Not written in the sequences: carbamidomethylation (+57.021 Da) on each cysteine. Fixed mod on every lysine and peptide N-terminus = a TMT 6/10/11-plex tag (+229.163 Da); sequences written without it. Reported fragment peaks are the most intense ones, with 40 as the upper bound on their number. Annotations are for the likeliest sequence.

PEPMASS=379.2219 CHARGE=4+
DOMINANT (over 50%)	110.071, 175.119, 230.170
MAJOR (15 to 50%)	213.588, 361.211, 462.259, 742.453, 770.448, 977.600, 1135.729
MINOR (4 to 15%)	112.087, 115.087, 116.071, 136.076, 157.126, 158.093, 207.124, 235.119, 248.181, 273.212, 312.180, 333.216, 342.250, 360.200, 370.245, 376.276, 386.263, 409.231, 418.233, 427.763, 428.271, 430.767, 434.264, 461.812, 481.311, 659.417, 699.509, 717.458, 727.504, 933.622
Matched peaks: Imm-H at 110.07; Imm-R-NH3 at 112.09; y1-NH3 at 158.09; y1 at 175.12; whole tag at 230.17; a1 at 333.22; y3 at 360.20; b1 at 361.21; y5++ at 427.76; a2 at 434.26; b2 at 462.26; y4 at 717.46
Possible identities: {"MTPTHKGQR": "99%"}
Modified residues: only the fixed ones | Theoretical neutral mass: 1512.8601 Da | Precursor mass error: -1.0 ppm | Explained intensity: 53% | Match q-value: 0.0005 | Organism: Homo sapiens

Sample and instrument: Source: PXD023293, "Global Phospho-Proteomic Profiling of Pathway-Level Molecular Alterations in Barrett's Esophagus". The sample is from Homo sapiens. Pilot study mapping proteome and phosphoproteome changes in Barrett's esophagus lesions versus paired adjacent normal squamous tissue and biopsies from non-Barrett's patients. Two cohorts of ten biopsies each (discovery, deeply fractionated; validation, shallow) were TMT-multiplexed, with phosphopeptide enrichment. Recorded for this sample: material: esophageal biopsy; multiplexed: Barrett's esophagus, paired adjacent normal and non-Barrett's control biopsies. Digestion: trypsin. Instrument: Q Exactive HF-X. These are deconvoluted peaks, so an ion of higher charge, the precursor included, can appear at its 1+ m/z.